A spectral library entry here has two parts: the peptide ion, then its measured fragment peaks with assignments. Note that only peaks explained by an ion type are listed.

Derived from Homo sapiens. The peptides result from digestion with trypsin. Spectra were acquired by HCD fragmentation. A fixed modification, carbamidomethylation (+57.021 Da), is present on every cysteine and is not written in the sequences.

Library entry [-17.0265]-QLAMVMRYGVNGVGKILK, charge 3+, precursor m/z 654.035
767.952;100 (y14(2+) M+1)
717.911;81 (y13(2+))
767.448;70 (y14(2+))
129.103;48 (y1-H2O)
296.161;48 (b3)
427.200;31 (b4)
558.400;31 (y5)
1033.498;17 (b9)
186.124;17 (internal-GK)
714.486;16 (y7)
758.938;16 (y14-NH3(2+))
136.076;15 (Imm-Y)
147.113;14 (y1)
828.530;13 (y8)
197.128;11 (a2)
268.166;11 (a3)
652.397;10 (y12(2+))
832.966;10 (y15(2+))
260.197;10 (y2)
225.124;7 (b2)
130.086;5 (y1-NH3)
Chance of being right: 99%

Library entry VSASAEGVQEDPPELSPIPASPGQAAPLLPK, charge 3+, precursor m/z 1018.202
1246.717;100 (y13)
623.862;96 (y13(2+))
991.591;76 (y10)
244.166;49 (y2)
1073.475;38 (b11)
567.388;36 (y5)
256.129;30 (internal-PAS)
990.564;27 (y20(2+))
524.272;24 (internal-PPELS)
183.149;22 (internal-PI-CO)
1078.629;21 (y11)
1456.853;21 (y15)
496.302;20 (y10(2+))
701.347;19 (b8)
169.097;17 (b2-H2O)
539.817;16 (y11(2+))
324.156;15 (internal-PPE)
584.270;12 (b7-H2O)
683.338;12 (b8-H2O)
709.463;12 (y7)
437.241;11 (internal-PPEL)
638.427;11 (y6)
211.144;10 (internal-PI)
602.279;9 (b7)
614.854;9 (y13-H2O(2+))
958.448;9 (b10)
829.401;9 (b9)
1149.673;8 (y12)
425.214;7 (internal-PGQAA)
226.155;7 (y2-H2O)
1596.754;7 (b16)
728.928;7 (y15(2+))
1396.634;7 (b14)
530.811;6 (y11-H2O(2+))
298.176;6 (internal-LSP)
283.141;6 (internal-PGQ)
357.250;6 (y3)
545.252;6 (b6)
894.541;6 (y9)
1055.474;6 (b11-H2O)
1579.720;6 (b16-NH3)
129.102;5 (y1-H2O)
1544.881;5 (y16 M+1)
185.092;5 (internal-SP)
1543.884;5 (y16)
Chance of being right: 99%